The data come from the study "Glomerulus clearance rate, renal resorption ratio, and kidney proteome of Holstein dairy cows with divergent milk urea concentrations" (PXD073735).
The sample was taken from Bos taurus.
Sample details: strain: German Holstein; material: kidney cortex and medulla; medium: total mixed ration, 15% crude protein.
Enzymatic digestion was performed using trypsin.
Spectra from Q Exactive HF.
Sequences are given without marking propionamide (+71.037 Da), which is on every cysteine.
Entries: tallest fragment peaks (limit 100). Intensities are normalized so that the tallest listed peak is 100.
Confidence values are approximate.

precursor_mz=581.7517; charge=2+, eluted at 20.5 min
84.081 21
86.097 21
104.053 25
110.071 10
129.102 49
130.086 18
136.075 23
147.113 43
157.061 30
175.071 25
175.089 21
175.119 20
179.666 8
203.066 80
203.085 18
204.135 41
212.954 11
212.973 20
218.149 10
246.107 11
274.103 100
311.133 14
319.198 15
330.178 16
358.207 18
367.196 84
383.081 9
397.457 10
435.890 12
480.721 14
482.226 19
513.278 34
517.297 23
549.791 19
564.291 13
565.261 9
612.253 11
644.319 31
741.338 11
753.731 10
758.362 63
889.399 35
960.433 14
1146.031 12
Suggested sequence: SDAMNMGHTAK (0.99)
Formula: C45H75N15O17S2 | Error: -1.6 ppm | Matched intensity: 59% | Bonds covered: 8 of 10 | Taxon: Bos taurus | Stretches of unproven order: S1-D2, G7-H8
Fragment matches: 274.103 is b3, 203.066 is b2, 758.362 is y7, 129.102 is y1-H2O, 147.113 is y1, 889.399 is y8, 513.278 is y5, 644.319 is y6, 175.071 is a2, 104.053 is immonium M, 175.089 is int. AM-CO, 84.081 is immonium K-NH3, 130.086 is y1-NH3, 203.085 is int. AM, 319.198 is y3, 960.433 is y9, 480.721 is y9++, 246.107 is a3, 741.338 is y7-NH3, 218.149 is y2, 110.071 is immonium H